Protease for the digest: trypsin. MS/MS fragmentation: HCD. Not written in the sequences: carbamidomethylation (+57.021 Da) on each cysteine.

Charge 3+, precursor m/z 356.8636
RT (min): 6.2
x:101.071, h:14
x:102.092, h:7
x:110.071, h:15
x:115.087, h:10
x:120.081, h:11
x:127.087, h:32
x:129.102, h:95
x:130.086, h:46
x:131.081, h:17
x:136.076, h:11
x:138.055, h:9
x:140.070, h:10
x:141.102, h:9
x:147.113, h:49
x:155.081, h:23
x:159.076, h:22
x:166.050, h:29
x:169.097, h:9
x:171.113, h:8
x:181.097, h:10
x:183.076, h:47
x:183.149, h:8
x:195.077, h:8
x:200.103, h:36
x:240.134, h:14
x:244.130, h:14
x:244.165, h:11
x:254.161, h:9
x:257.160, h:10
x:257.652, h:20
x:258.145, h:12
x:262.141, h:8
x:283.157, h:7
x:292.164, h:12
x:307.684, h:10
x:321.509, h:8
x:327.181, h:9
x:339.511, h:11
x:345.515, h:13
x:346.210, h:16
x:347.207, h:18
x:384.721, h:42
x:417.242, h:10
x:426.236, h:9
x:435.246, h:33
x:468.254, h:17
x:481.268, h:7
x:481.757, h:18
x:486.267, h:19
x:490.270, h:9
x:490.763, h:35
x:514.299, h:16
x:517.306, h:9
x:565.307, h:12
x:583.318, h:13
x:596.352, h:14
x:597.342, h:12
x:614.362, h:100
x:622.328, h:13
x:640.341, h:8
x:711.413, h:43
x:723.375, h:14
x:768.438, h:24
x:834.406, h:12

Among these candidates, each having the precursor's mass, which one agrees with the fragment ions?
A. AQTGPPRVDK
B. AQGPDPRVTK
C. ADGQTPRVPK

A. Matched ions (b and y): 10 for A, 3 for B and 2 for C.

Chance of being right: 99%
Matched peaks: 147.113 [y1] | 262.141 [y2] | 517.306 [y4] | 614.362 [y5] | 307.684 [y5^2+] | 711.413 [y6] | 768.438 [y7] | 384.721 [y7^2+] | 435.246 [y8^2+] | 200.103 [b2] | 129.102 [y1-H2O] | 130.086 [y1-NH3] | 244.130 [y2-H2O] | 596.352 [y5-H2O] | 597.342 [y5-NH3] | 347.207 [y6-H2O^2+] | 426.236 [y8-H2O^2+] | 490.270 [y9-H2O^2+] | 490.763 [y9-NH3^2+] | 183.076 [b2-NH3] | 127.087 [int GP-CO] | 131.081 [int TG-CO] | 155.081 [int GP] | 159.076 [int TG] | 254.161 [int PR] | 468.254 [int PRVD] | 565.307 [int PPRVD] | 101.071 [imm. Q]